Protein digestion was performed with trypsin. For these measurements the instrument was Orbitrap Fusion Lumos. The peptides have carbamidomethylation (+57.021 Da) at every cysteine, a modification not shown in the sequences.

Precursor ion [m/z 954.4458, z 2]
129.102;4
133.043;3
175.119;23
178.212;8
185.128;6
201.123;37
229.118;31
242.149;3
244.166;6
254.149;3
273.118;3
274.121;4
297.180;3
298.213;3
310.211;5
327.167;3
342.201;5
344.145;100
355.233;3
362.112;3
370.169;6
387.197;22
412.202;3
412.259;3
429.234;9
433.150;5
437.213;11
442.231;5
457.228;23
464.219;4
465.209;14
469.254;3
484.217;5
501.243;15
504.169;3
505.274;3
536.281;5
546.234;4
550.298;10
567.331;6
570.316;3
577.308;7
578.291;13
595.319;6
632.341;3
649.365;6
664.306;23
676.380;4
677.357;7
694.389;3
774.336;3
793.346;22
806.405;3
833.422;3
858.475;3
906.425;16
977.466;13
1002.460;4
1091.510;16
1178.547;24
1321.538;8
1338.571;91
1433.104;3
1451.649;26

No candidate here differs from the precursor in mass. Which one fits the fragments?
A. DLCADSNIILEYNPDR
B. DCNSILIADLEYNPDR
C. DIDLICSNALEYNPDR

C
Matches among the b and y ions: 8 for A, 7 for B and 16 for C.

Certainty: confident
Ions assigned: imm(C(cam)) = 133.04 | y1 = 175.12 | int AL = 185.13 | a2 = 201.12 | b2 = 229.12 | y2-NH3 = 273.12 | int IC = 274.12 | int IDL = 342.20 | b3 = 344.15 | int CSN = 362.11 | y3-NH3 = 370.17 | y3 = 387.20 | a4 = 429.23 | int CSNA = 433.15 | b4 = 457.23 | y4-NH3 = 484.22 | y4 = 501.24 | b5 = 570.32 | y5 = 664.31 | y6 = 793.35 | y7 = 906.43 | y8 = 977.47 | b9 = 1002.46 | y9 = 1091.51 | y10 = 1178.55 | y11-NH3 = 1321.54 | y11 = 1338.57 | y12 = 1451.65